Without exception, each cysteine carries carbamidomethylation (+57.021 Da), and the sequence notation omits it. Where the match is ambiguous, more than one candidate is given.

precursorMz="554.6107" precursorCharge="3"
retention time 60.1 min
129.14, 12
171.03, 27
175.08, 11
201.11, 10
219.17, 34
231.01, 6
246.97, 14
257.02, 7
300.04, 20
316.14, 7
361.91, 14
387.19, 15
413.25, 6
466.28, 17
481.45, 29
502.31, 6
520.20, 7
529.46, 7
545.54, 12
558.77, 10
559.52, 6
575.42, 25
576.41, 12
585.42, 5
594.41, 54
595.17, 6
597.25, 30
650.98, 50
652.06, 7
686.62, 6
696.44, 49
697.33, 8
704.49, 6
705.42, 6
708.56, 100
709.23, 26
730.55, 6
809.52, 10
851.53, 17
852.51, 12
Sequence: DMDIATREEVDVLR
Certainty: firm
Modifications: none
Chemical formula: C68H116N20O26S
Explained intensity: 45%
Bond coverage: 8 of 13
Source protein: Accessory factor UbiK family protein (BK022_25400, A0A1S1P0E7)
Peak annotations: y1 175.08; a2 219.17; b2 246.97; b3 361.91; y3 387.19; y4 502.31; y9^2 558.77; y10-18^2 585.42; y10^2 594.41; y11^2 650.98; y12^2 708.56; y6 730.55

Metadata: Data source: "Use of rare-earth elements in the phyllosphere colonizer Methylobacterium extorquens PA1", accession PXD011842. Organism of origin: Methylorubrum extorquens PA1. Sample conditions: strain: PA1; material: bacterial cells; setting: in planta (Arabidopsis thaliana phyllosphere). Protease used: trypsin. MS/MS on Orbitrap Fusion, fragmentation by HCD. Low-resolution MS/MS; allow 0.5 m/z on fragment masses.